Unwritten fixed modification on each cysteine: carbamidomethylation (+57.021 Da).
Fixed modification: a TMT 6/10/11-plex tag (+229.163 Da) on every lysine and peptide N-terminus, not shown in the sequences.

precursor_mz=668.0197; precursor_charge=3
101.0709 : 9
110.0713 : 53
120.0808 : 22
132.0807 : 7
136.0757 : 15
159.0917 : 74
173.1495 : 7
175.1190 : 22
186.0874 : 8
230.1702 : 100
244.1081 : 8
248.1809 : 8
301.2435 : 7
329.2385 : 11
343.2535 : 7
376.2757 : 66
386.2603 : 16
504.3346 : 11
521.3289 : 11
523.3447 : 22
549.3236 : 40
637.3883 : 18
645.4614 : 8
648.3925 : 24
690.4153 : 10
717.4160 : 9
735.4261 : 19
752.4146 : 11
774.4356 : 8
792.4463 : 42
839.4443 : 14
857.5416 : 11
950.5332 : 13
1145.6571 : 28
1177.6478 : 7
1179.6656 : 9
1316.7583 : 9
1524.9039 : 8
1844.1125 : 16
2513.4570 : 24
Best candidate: VGYVSGWGQSDNFK
Probability: 99%
Not ruled out: none close
Monoisotopic mass: 2001.0362 Da
Error: +0.5 ppm
Intensity explained: 68%
Protein: Haptoglobin-related protein (HPR, P00739)
Protein positions: 220-233
Organism: Homo sapiens
Measured neutral mass: 2001.037 Da
Matched peaks: imm Q 101.07; imm F 120.08; imm Y 136.08; imm W 159.09; int. GQ 186.09; intact tag 230.17; int. GW 244.11; a1 301.24; b1 329.24; y1 376.28; b2 386.26; a3 521.33; y2 523.34; b3 549.32; y3 637.39; b4 648.39; b5-H2O 717.42; b5 735.43; y4 752.41; b6-H2O 774.44; b6 792.45; y5 839.44

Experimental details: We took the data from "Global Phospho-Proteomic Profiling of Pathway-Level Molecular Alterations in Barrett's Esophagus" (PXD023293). Material from Homo sapiens was analysed. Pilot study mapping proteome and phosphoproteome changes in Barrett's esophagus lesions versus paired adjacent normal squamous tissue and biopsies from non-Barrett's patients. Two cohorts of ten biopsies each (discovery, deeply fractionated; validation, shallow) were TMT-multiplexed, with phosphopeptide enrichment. Experimental condition: material: esophageal biopsy; multiplexed: Barrett's esophagus, paired adjacent normal and non-Barrett's control biopsies. Digestion was done with trypsin. Acquisition was done on Q Exactive HF-X. The software merged each recognised isotope cluster into one peak at charge 1.